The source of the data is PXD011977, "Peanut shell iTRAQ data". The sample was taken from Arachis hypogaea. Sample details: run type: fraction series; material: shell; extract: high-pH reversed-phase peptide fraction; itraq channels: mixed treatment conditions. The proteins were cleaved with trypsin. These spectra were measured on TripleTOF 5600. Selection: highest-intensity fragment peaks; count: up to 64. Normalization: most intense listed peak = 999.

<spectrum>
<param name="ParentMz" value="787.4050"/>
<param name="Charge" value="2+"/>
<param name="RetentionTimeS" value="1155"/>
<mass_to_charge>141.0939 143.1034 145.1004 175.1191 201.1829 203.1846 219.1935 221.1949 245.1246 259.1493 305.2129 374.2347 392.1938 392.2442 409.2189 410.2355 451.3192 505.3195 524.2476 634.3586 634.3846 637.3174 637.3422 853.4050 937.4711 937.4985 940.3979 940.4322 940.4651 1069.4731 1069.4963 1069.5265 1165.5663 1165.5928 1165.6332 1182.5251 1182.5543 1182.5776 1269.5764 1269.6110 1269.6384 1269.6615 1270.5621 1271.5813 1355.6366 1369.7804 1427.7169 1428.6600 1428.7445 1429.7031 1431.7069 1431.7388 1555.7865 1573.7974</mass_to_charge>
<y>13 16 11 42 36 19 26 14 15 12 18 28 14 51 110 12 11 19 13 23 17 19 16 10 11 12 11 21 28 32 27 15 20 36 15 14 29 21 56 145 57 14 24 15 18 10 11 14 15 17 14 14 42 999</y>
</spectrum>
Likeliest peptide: (+304.21)-SIESSELDFSR, probability 99%
Mods: an iTRAQ 8-plex tag on the N-terminus
Precursor error: +1.0 ppm
Matched intensity: 62%
Residues the ladder does not order: S5-E6, F9-S10
Interpreted peaks:
m/z 175.1191: y1
m/z 409.2189: y3
m/z 524.2476: y4
m/z 637.3422: y5
m/z 853.4050: y7
m/z 940.4322: y8
m/z 1069.4731: y9
m/z 1182.5543: y10
m/z 392.2442: b1
m/z 505.3195: b2
m/z 937.4711: b6
m/z 1165.5928: b8
m/z 245.1246: y2-NH3
m/z 392.1938: y3-NH3
m/z 1573.7974: precursor
m/z 305.2129: cleaved tag